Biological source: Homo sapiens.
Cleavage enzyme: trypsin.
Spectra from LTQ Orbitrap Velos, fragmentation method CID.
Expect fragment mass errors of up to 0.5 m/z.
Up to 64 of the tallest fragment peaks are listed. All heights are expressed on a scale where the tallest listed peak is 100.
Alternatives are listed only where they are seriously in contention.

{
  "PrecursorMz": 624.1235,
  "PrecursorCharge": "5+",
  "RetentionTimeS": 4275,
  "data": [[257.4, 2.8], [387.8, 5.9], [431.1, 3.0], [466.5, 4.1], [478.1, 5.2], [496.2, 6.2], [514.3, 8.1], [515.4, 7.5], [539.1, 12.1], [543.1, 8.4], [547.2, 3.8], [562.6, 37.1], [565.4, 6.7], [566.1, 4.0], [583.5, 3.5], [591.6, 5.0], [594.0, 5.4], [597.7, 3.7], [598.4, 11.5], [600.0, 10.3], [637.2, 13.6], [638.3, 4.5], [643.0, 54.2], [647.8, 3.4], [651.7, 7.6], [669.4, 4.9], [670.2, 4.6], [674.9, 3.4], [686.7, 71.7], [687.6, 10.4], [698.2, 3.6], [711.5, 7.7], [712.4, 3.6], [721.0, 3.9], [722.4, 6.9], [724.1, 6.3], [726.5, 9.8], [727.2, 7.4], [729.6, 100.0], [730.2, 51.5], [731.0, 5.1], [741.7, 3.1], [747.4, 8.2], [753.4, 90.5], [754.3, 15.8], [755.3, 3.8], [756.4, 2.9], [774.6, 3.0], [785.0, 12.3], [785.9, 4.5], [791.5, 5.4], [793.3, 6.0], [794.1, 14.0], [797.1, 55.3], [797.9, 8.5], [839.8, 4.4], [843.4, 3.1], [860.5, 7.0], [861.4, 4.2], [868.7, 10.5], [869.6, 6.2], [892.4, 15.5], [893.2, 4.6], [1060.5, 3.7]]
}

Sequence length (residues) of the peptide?
Residue count: 27.

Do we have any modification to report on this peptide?
No, none.

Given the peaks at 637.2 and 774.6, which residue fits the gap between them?
Gap: 137.4 | Match: histidine (H) | Residue mass: 137.1

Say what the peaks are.
637.2 y5, 774.6 y6 +H, 562.6 y14³⁺, 600.0 y15³⁺ +L, 643.0 y16³⁺ +Q, 753.4 y19³⁺ +AEM, 797.1 y20³⁺ +M, 868.7 y22³⁺ +SQ, 892.4 y23³⁺ +A, 514.3 b5, 860.5 b8 +SQM, 1060.5 b10 +AE, 496.2 b5-H2O, 686.7 y17³⁺ or y11²⁺, 729.6 y18³⁺ or b7, 638.3 y5 iso1, 861.4 b8 iso1

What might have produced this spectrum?
LTDLASQMAEMQLAELRAEIKHFVSER, confident

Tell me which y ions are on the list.
y5, y6, y14, y15, y16, y19, y20, y22 and y23.

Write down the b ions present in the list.
b5, b8 and b10.

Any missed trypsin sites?
2: after R17 and K21.

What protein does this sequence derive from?
SPATS2-like protein (SPATS2L, Q9NUQ6), residues 299 to 325.